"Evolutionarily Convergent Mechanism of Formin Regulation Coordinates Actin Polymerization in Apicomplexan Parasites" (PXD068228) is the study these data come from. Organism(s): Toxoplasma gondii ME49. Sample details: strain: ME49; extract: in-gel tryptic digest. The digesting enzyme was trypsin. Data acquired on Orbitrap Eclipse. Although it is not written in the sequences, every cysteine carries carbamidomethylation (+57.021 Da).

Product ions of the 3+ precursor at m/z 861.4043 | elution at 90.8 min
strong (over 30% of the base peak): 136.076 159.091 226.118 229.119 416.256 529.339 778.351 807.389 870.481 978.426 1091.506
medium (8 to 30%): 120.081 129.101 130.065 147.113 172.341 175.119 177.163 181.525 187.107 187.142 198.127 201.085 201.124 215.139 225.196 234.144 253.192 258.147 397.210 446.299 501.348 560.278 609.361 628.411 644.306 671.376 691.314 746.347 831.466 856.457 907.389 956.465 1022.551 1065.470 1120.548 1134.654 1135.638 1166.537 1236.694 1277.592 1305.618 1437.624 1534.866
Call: VGKEYTEPQLCWIAESMYSYK
Match confidence: very strong
Formula: C117H172N26O36S2
Theoretical neutral mass: 2581.1869 Da
Explained intensity: 44%
Backbone bonds with an ion: 11 of 20
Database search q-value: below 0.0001
Organism: Toxoplasma gondii
Neutral mass: 2581.191 Da
Residues the ladder does not order: V1-E7, P8-L10, S19-Y20
Marked peaks: y8 (978.426) | y9 (1091.506) | imm W (159.091) | b7 (807.389) | imm Y (136.076) | int. PQ (226.118) | y6 (778.351) | y7 (907.389) | y10 (1277.592) | y3 (397.210) | y11 (1437.624) | a2 (129.101) | y1 (147.113) | y4 (560.278) | y5 (691.314) | b11 (1305.618) | int. KE (258.147) | b11-H2O^2 (644.306) | b12^2 (746.347)